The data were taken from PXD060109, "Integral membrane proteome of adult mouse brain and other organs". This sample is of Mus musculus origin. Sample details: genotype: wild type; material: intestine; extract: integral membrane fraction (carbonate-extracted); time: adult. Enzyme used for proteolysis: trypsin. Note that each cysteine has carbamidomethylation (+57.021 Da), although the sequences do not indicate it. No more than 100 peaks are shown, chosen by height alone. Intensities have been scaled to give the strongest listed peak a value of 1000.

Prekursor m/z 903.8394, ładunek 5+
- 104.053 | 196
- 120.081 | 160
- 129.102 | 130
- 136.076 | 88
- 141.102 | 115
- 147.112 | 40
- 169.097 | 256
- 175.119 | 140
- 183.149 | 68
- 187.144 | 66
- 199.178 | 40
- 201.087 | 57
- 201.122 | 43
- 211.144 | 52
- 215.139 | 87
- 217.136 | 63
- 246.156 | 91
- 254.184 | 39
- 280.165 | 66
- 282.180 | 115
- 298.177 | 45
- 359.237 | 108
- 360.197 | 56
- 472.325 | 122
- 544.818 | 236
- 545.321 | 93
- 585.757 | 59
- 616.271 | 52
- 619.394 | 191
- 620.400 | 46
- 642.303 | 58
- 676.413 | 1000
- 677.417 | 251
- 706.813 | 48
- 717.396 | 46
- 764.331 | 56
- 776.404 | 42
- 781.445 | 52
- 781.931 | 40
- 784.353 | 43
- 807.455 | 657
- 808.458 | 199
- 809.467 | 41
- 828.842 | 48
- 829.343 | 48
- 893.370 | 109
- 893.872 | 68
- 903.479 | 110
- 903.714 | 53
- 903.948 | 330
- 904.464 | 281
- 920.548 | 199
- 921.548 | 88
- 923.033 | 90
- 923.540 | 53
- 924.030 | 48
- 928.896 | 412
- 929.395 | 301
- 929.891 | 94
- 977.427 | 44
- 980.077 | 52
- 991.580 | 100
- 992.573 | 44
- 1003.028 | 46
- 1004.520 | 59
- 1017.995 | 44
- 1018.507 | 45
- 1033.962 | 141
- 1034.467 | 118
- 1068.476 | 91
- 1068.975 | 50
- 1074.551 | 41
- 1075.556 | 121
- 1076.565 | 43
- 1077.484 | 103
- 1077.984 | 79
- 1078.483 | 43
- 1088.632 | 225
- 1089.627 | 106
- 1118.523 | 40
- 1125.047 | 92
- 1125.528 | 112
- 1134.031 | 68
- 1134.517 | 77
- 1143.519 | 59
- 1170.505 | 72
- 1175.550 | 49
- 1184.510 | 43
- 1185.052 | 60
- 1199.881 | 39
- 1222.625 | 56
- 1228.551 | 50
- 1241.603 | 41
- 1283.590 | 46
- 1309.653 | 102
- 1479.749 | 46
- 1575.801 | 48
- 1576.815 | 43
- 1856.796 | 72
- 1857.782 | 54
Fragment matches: no assignments
Peptide call: no peptide assigned